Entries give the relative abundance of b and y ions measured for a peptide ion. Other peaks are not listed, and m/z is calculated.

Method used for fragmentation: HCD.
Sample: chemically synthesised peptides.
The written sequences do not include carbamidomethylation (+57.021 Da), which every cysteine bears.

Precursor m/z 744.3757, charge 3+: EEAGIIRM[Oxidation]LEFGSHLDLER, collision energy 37
<pre>
175.12|67 (y1)
259.09|37 (b2)
304.16|8 (y2)
330.13|3 (b3)
387.15|6 (b4)
391.71|37 (y6++)
417.25|100 (y3)
435.23|8 (y7++)
463.74|12 (y8++)
500.24|3 (b5)
532.27|66 (y4)
537.27|15 (y9++)
601.79|2 (y10++)
645.36|90 (y5)
653.33|2 (b11++)
782.42|34 (y6)
809.90|2 (y13++)
866.45|5 (y14++)
869.45|21 (y7)
916.46|5 (b8)
926.47|44 (y8)
951.50|6 (y16++)
987.02|7 (y17++)
1029.54|3 (b9)
1073.54|32 (y9)
1158.58|8 (b10)
1202.58|11 (y10)
1315.66|6 (y11)
1362.67|2 (b12)
1449.70|5 (b13)
</pre>

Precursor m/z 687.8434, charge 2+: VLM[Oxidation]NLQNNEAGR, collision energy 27
<pre>
175.12|5 (y1)
213.16|23 (b2)
232.14|23 (y2)
303.18|22 (y3)
360.20|18 (b3)
394.69|1 (y7++)
432.22|12 (y4)
451.23|2 (y8++)
474.24|16 (b4)
508.25|1 (y9++)
546.26|19 (y5)
581.77|61 (y10++)
587.32|22 (b5)
638.31|25 (y11++)
660.31|60 (y6)
715.38|5 (b6)
788.36|100 (y7)
829.42|2 (b7)
901.45|28 (y8)
943.47|1 (b8)
1015.49|60 (y9)
1072.51|2 (b9)
1143.55|1 (b10)
1162.53|25 (y10)
1275.61|1 (y11)
</pre>

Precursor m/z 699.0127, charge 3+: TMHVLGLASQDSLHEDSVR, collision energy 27
<pre>
175.12|27 (y1)
361.22|9 (y3)
370.15|48 (b3)
371.68|9 (y6++)
469.22|42 (b4)
529.25|18 (y9++)
582.31|22 (b5)
605.29|14 (y5)
636.79|22 (y11++)
672.31|18 (y12++)
728.85|11 (y13++)
742.35|17 (y6)
752.41|9 (b7)
757.37|100 (y14++)
813.91|100 (y15++)
823.45|10 (b8)
863.44|54 (y16++)
931.97|14 (y17++)
942.46|18 (y8)
</pre>

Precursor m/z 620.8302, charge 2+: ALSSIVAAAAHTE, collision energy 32
<pre>
148.06|26 (y1)
185.13|86 (b2)
249.11|16 (y2)
272.16|24 (b3)
359.19|23 (b4)
386.17|61 (y3)
457.20|23 (y4)
472.28|5 (b5)
528.24|25 (y5)
599.28|38 (y6)
670.32|83 (y7)
769.38|100 (y8)
882.47|39 (y9)
969.50|21 (y10)
1056.53|35 (y11)
</pre>

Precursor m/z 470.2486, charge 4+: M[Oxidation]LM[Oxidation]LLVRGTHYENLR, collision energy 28
<pre>
175.12|17 (y1)
261.13|14 (b2)
347.68|21 (y5++)
382.53|4 (y9+++)
402.25|23 (y3)
415.55|16 (y10+++)
416.21|6 (y6++)
453.25|27 (y11+++)
490.94|45 (y12+++)
524.29|12 (b9++)
531.29|44 (y4)
539.96|100 (y13+++)
573.29|4 (y9++)
577.65|47 (y14+++)
622.83|21 (y10++)
679.37|33 (y11++)
694.35|29 (y5)
735.91|24 (y12++)
</pre>

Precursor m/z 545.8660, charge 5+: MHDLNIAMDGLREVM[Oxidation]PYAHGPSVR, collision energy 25
<pre>
175.12|1 (y1)
258.15|1 (y5++)
269.11|3 (b2)
306.13|3 (b5++)
326.68|3 (y6++)
328.51|1 (y9+++)
362.20|1 (y7++)
362.68|7 (b6++)
377.52|1 (y10+++)
384.13|3 (b3)
398.19|6 (b7++)
443.73|1 (y8++)
458.27|2 (y4)
463.71|1 (b8++)
492.26|9 (y9++)
497.22|3 (b4)
505.59|1 (y13+++)
515.29|5 (y5)
543.28|2 (y14+++)
562.29|24 (y15+++)
565.77|1 (y10++)
600.63|50 (y16+++)
611.26|35 (b5)
615.31|1 (y11++)
644.31|100 (y17+++)
652.35|10 (y6)
667.99|38 (y18+++)
705.69|2 (y19+++)
723.39|2 (y7)
724.34|23 (b6)
795.38|7 (b7)
900.45|1 (y16++)
983.51|1 (y9)
</pre>

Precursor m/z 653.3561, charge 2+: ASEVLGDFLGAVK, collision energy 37
<pre>
147.11|25 (y1)
159.08|25 (b2)
246.18|19 (y2)
288.12|82 (b3)
317.22|16 (y3)
374.24|57 (y4)
387.19|24 (b4)
487.32|22 (y5)
634.39|31 (y6)
749.42|17 (y7)
806.44|100 (y8)
919.52|68 (y9)
1018.59|16 (y10)
1147.64|4 (y11)
</pre>